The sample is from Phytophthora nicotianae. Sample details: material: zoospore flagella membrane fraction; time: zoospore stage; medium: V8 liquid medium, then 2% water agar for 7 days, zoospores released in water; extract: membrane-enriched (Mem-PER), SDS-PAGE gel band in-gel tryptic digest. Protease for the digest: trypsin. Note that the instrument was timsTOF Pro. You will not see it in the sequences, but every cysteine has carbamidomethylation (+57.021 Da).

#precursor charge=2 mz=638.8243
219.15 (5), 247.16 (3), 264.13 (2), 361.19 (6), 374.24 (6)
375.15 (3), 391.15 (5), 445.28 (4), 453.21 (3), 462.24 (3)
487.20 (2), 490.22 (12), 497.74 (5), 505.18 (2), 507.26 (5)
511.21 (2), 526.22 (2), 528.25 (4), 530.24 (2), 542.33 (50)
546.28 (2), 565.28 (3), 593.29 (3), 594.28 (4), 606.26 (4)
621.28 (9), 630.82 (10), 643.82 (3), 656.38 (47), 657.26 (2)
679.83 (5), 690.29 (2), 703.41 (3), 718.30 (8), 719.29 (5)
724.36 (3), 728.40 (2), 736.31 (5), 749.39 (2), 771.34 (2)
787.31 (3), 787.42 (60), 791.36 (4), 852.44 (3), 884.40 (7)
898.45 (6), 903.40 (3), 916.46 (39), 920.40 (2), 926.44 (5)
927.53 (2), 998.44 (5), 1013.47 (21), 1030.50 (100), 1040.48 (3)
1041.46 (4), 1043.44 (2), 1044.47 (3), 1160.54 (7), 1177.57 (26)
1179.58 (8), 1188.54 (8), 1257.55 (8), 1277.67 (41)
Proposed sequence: VFNEMNPANIK
Confidence in the match: 0.99
Modifications: none
Theoretical neutral mass: 1275.6282 Da
Mass error: +4.6 ppm
Fragment annotation: {"374.24": "y3 +NIK", "445.28": "y4 +A", "542.33": "y5 +P", "656.38": "y6 +N", "787.42": "y7 +M", "916.46": "y8 +E", "1030.50": "y9 +N", "1177.57": "y10 +F", "361.19": "b3 +VFN", "490.22": "b4 +E", "903.40": "b8", "898.45": "y8-H2O", "1013.47": "y9-NH3", "1160.54": "y10-NH3", "219.15": "a2", "462.24": "a4"}